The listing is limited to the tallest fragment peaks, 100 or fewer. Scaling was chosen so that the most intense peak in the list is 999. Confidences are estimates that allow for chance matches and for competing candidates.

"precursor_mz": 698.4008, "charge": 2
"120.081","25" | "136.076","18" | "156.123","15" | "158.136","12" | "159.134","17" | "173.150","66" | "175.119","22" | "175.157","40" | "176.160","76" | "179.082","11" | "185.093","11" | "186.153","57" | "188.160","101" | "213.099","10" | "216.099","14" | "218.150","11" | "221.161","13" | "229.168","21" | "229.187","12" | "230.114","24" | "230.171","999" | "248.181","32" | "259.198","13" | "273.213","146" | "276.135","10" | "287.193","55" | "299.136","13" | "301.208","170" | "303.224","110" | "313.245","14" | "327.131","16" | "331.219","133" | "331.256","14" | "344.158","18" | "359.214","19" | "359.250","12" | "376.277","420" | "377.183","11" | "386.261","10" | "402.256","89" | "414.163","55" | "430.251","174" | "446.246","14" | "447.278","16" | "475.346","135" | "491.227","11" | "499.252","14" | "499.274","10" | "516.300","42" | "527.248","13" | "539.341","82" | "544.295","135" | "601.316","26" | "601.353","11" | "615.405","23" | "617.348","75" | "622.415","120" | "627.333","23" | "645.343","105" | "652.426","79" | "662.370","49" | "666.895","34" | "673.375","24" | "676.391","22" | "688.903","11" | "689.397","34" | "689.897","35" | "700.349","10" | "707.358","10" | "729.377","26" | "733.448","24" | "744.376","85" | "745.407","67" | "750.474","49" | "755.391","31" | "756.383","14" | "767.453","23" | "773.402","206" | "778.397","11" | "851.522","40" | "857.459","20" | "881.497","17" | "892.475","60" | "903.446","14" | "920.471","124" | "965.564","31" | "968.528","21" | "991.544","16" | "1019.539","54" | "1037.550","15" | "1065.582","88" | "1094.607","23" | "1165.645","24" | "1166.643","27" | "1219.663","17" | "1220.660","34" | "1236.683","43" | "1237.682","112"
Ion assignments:
376.277  y1 +K[+229.1629]
539.341  y2 +Y
652.426  y3 +L
767.453  y4 +D
881.497  y5 +N
968.528  y6 +S
1065.582  y7 +P
331.219  b1 +[+229.1629]-T
744.376  b5
857.459  b6 +L
359.250  y1-17
303.224  a1
689.397  precursor-18^2
299.136  PSN internal
414.163  PSND internal
527.248  PSNDL internal
136.076  imm(Y)
230.171  intact tag
689.897  precursor-18^2+i
Interpretation: [+229.1629]-TPSNDLYK[+229.1629] (prob. 0.99)
Molecular formula: C57[13C]8H104N12[15N]2O19
Monoisotopic mass: 1394.7811 Da
Precursor mass error: +4.2 ppm
Matched intensity: 40%
Protein's organism: Mus musculus
Order not fixed by the main ion series: none

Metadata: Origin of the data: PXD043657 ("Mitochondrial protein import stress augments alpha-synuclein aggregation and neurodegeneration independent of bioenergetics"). Sample organism: Mus musculus. Sample details: material: spinal cord, Triton X-100 insoluble fraction; extract: 0.5% Triton X-100 insoluble fraction. For digestion, trypsin was used. Analysis was carried out on Orbitrap Fusion Lumos.